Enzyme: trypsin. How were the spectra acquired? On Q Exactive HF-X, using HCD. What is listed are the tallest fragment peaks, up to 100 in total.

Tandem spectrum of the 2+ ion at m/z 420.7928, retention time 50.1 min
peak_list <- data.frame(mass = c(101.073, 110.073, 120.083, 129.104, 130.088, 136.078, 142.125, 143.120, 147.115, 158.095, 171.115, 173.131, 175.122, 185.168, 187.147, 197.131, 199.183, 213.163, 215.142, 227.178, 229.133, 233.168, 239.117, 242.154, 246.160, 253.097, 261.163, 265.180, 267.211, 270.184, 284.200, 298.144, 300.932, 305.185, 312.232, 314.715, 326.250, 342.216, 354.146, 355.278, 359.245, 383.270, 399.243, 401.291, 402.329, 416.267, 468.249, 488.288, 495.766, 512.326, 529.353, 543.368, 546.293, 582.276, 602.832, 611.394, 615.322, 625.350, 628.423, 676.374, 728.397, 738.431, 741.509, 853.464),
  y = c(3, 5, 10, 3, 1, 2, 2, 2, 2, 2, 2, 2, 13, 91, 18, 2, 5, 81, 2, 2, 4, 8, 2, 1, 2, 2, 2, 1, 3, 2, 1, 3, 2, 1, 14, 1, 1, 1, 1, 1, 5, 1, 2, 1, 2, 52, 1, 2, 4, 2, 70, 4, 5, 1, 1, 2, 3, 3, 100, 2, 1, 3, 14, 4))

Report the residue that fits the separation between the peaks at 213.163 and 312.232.
That is a gap of 99.069, so it matches valine (V) (residue mass 99.068).

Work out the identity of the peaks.
175.122 y1 +R, 246.160 y2 +A, 359.245 y3 +L, 416.267 y4 +G, 529.353 y5 +L, 265.180 y5++, 628.423 y6 +V, 314.715 y6++, 741.509 y7 +L, 213.163 b2 +VL, 312.232 b3 +V, 158.095 y1-NH3, 229.133 y2-NH3, 342.216 y3-NH3, 399.243 y4-NH3, 512.326 y5-NH3, 611.394 y6-NH3, 185.168 a2, 143.120 internal LG-CO, 171.115 internal LG, 242.154 internal GLA, 270.184 internal VLG, 284.200 internal LGL, 326.250 internal LVL, 383.270 internal LVLG

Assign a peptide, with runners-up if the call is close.
  VLVLGLAR [99%]

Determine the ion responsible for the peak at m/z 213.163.
m/z 213.163 is b2: the first 2 residues (VL), charge 1+.

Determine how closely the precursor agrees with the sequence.
The calculated m/z equals 420.7869; accordingly, the error equals +14.0 ppm.

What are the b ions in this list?
b2 and b3.

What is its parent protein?
UDP-N-acetylmuramoylalanine--D-glutamate ligase (murD, A0A1D2LHU6, Brochothrix thermosphacta), residues 12 to 19.